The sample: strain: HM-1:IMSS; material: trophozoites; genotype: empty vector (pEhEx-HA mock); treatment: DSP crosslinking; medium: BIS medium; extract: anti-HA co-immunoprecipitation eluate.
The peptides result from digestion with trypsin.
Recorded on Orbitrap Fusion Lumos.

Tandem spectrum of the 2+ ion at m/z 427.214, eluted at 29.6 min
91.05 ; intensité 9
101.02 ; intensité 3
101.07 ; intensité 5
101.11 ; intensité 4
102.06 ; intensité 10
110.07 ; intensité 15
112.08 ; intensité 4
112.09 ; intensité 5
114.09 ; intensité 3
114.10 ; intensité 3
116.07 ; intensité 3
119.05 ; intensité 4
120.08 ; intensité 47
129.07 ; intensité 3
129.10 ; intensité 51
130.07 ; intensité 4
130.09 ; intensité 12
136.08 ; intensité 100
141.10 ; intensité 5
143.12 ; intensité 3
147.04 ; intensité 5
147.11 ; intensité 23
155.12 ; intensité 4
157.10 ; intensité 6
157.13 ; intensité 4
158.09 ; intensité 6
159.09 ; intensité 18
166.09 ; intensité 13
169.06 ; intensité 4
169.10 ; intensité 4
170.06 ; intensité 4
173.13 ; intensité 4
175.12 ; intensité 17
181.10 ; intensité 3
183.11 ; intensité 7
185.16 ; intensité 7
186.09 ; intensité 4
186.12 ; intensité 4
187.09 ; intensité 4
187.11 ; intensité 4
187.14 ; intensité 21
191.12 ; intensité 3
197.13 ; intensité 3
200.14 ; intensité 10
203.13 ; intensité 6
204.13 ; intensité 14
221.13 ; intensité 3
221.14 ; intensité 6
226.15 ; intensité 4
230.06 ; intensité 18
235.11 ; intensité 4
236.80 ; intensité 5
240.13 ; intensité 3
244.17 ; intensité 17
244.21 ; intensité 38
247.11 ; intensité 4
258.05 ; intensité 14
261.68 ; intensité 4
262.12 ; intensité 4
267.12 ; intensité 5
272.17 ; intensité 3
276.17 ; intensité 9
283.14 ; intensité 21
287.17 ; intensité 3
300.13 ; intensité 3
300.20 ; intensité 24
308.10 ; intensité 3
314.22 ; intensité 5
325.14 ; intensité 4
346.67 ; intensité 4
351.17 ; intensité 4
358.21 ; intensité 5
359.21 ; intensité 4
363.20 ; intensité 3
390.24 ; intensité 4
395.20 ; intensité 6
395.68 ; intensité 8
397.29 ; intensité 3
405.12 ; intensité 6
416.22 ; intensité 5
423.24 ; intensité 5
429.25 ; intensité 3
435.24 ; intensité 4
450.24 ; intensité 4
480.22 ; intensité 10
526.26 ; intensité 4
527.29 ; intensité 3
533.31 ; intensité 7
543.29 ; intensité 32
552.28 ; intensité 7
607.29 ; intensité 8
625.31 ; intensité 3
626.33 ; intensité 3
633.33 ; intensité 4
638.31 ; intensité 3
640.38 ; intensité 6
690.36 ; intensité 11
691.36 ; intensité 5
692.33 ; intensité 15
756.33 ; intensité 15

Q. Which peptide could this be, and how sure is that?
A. YFNANPK, probability 99%

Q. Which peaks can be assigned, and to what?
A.
  136.08 imm(Y)
  129.10 y1-H2O
  120.08 imm(F)
  543.29 y5
  147.11 y1
  283.14 a2
  244.17 y2
  130.09 y1-NH3
  690.36 y6
  358.21 y3
  526.26 y5-NH3
  101.11 imm(K)
  226.15 y2-H2O
  429.25 y4
  300.13 int. NAN

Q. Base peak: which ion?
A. m/z 136.08 is identified as imm(Y), representing the immonium ion of tyrosine.

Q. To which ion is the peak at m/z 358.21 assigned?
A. The ion y3 accounts for m/z 358.21: the last 3 residues (NPK), charge 1+.

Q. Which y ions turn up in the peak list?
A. y1, y2, y3, y4, y5 and y6.

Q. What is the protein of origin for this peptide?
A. Molybdopterin cofactor sulfurase, putative (EHI_027700, C4M1V6), residues 91 to 97.